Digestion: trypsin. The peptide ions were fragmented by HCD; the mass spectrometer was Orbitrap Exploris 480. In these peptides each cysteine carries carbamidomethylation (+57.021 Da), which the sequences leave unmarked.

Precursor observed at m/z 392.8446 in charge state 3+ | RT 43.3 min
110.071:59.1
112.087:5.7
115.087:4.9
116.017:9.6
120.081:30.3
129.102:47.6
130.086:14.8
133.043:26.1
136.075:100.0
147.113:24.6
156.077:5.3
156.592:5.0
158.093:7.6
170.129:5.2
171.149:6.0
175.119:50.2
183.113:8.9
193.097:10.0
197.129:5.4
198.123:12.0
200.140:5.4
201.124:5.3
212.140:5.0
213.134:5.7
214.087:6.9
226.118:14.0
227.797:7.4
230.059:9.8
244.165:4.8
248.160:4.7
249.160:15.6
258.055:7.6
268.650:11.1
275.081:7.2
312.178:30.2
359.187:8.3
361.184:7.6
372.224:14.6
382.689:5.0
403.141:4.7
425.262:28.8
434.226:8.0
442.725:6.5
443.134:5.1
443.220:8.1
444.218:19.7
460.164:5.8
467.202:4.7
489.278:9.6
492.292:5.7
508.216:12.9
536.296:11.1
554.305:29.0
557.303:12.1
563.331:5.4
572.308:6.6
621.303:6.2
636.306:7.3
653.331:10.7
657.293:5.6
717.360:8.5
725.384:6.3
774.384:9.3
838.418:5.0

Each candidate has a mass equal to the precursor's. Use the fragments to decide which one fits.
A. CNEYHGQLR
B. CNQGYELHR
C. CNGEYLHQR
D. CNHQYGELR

Answer: B (CNQGYELHR).

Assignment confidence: 99%
Interpreted peaks:
* 110.071 = imm. H
* 112.087 = imm. R-17
* 133.043 = a1
* 136.075 = imm. Y
* 156.592 = y2^2
* 158.093 = y1-17
* 175.119 = y1
* 213.134 = y3^2
* 258.055 = b2-17
* 268.650 = y4-18^2
* 275.081 = b2
* 312.178 = y2
* 359.187 = y5^2
* 403.141 = b3
* 425.262 = y3
* 442.725 = y7-18^2
* 443.134 = b4-17
* 443.220 = y7-17^2
* 460.164 = b4
* 536.296 = y4-18
* 554.305 = y4
* 717.360 = y5
* 774.384 = y6